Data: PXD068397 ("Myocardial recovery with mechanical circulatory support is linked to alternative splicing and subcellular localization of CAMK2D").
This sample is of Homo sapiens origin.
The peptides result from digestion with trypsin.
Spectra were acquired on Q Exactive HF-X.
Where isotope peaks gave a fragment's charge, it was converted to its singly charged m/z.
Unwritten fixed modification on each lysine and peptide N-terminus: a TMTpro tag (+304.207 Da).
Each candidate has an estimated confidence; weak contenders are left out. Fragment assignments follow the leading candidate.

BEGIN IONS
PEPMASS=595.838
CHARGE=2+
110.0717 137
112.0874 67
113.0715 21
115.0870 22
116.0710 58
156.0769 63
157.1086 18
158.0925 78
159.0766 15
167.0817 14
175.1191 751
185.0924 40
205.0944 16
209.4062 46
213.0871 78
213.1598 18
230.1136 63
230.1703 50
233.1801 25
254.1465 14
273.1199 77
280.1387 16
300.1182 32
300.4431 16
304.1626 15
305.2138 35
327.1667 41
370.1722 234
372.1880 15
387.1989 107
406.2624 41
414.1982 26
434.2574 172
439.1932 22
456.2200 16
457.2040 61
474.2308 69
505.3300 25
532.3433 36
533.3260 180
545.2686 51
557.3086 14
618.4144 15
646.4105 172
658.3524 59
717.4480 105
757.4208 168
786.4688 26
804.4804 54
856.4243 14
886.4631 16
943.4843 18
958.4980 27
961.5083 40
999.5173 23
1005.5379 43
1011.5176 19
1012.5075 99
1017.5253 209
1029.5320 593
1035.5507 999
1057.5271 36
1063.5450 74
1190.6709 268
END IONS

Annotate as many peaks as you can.
m/z 112.0874: Imm-R-NH3
m/z 157.1086: y_1-H2O
m/z 158.0925: y_1-NH3
m/z 159.0766: int(AS)
m/z 167.0817: int(SP-H2O)
m/z 175.1191: y_1
m/z 185.0924: int(SP)
m/z 213.0871: int(PD)
m/z 213.1598: int(VL)
m/z 273.1199: y_2-NH3
m/z 300.1182: int(SPD)
m/z 305.2138: tag ion
m/z 370.1722: y_3-NH3
m/z 387.1989: y_3
m/z 406.2624: a_1
m/z 434.2574: b_1
m/z 456.2200: y_4-H2O
m/z 457.2040: y_4-NH3
m/z 474.2308: y_4
m/z 505.3300: a_2
m/z 533.3260: b_2
m/z 545.2686: y_5
m/z 618.4144: a_3
m/z 646.4105: b_3
m/z 658.3524: y_6
m/z 717.4480: b_4
m/z 757.4208: y_7
m/z 786.4688: b_5-H2O
m/z 804.4804: b_5
m/z 1190.6709: parent

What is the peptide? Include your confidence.
EVLASPDR
Confidence: firm
Runners-up: none

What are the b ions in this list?
b1, b2, b3, b4 and b5.

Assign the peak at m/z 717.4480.
The peak at m/z 717.4480 comes from b_4, that is, the first 4 residues (EVLA), charge 1+.

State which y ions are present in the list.
y1, y3, y4, y5, y6 and y7.